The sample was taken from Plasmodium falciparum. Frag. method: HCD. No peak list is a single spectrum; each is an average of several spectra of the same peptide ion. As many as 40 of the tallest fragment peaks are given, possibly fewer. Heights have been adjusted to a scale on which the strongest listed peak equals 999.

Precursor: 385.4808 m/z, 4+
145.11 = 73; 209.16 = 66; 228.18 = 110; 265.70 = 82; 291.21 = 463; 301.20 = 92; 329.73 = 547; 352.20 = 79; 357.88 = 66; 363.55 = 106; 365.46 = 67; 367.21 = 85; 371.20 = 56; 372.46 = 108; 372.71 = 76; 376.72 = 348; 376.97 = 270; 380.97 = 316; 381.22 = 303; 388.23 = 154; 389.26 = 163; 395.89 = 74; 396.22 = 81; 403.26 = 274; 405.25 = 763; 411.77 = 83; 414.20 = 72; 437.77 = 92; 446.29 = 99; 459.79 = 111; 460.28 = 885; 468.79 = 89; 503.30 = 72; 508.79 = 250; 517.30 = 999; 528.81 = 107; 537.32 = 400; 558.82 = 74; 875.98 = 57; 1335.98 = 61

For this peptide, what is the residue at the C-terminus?
It is lysine (K).

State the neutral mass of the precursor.
1537.894 Da; that is (m/z − 1.00728) times 4.

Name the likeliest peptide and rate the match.
(itraq4)-K(itraq4)LQFNNTNK(itraq4)
Conf.: near certain, 99%

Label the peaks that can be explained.
291.21 → y(1)
405.25 → y(2)
209.16 → b(1)^2
265.70 → b(2)^2
329.73 → b(3)^2
403.26 → b(4)^2
460.28 → b(5)^2
517.30 → b(6)^2
388.23 → y(2)-NH3
508.79 → b(6)-NH3^2
558.82 → b(7)-H2O^2
380.97 → prec-H2O^4
381.22 → prec-NH3^4
145.11 → cleaved tag